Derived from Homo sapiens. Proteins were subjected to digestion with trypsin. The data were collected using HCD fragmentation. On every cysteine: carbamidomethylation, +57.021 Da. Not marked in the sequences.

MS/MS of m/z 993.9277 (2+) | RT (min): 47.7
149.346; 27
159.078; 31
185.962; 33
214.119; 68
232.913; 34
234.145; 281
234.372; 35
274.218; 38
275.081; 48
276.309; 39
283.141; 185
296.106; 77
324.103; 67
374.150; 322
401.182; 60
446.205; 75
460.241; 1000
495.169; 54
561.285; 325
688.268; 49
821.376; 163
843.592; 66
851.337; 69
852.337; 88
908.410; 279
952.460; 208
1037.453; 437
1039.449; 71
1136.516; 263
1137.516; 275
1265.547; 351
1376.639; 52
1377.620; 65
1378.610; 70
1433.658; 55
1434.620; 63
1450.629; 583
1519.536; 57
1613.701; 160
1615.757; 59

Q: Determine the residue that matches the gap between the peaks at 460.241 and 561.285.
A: Spacing 101.044 -> threonine (T), residue mass 101.048.

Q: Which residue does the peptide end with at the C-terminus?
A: K (lysine).

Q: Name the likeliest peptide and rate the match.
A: VNCYGQEVESMETPESK [confident]

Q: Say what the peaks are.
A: 234.15 = y2, 460.24 = y4, 561.29 = y5, 821.38 = y7, 908.41 = y8, 1037.45 = y9, 1136.52 = y10, 1265.55 = y11, 1450.63 = y13, 1613.70 = y14, 214.12 = b2, 374.15 = b3, 851.34 = b7, 275.08 = internal NC, 296.11 = internal CY-CO, 324.10 = internal CY, 495.17 = internal NCYG, 1137.52 = y10 13C

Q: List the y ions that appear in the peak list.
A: y2, y4, y5, y7, y8, y9, y10, y11, y13 and y14.

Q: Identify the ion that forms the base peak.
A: The peak at m/z 460.241 is y4: the last 4 residues (PESK), charge 1+.